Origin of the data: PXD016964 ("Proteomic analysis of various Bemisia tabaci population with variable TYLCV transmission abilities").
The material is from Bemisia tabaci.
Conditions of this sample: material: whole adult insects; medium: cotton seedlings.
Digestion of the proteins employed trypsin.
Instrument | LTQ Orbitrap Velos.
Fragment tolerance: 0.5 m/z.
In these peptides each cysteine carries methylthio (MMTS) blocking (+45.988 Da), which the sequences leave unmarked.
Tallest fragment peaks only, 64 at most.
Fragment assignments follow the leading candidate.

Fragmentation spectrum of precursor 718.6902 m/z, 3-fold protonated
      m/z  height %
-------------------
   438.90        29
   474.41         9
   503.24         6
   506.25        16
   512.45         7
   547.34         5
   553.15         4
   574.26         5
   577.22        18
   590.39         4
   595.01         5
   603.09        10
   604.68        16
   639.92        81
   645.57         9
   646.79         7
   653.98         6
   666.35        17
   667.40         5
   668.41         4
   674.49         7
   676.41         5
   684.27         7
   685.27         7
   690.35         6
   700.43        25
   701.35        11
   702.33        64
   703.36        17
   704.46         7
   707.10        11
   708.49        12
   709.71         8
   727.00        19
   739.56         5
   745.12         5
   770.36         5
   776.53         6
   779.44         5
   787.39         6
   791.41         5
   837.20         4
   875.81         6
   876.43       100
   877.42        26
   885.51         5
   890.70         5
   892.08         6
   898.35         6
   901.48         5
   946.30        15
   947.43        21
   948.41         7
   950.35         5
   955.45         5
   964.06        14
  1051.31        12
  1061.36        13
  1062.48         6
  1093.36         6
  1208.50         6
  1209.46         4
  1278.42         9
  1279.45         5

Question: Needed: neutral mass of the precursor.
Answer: Neutral mass: 2153.049 Da; formula: (m/z − 1.00728) × 3.

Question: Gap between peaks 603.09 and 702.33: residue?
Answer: The gap comes to 99.24. The residue that fits is valine (V), residue mass 99.07.

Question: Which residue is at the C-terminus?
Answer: Lysine, K.

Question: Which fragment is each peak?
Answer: [(503.24, "y4"), (666.35, "y5"), (779.44, "y6"), (876.43, "y7"), (438.90, "y7++"), (947.43, "y8"), (474.41, "y8++"), (1061.36, "y9"), (1208.50, "y10"), (727.00, "y12++"), (776.53, "y13++"), (898.35, "y15++"), (964.06, "y16++"), (603.09, "b5"), (702.33, "b6"), (946.30, "b8"), (1093.36, "b9"), (547.34, "b9++"), (1278.42, "b11"), (639.92, "b11++"), (684.27, "b6-H2O"), (604.68, "y10++ or b10++"), (667.40, "y5 13C"), (703.36, "b6 13C"), (877.42, "y7 13C"), (948.41, "y8 13C"), (1062.48, "y9 13C"), (1209.46, "y10 13C"), (1279.45, "b11 13C")]

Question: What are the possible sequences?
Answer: VQMEDVPFFNAPIYLENK, firm

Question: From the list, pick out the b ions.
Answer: b5, b6, b8, b9 and b11.

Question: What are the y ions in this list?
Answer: y4, y5, y6, y7, y8, y9, y10, y12, y13, y15 and y16.

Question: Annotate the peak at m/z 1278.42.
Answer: The peak at m/z 1278.42 comes from b11, that is, the first 11 residues (VQMEDVPFFNA), charge 1+.

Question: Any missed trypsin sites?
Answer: The peptide contains none.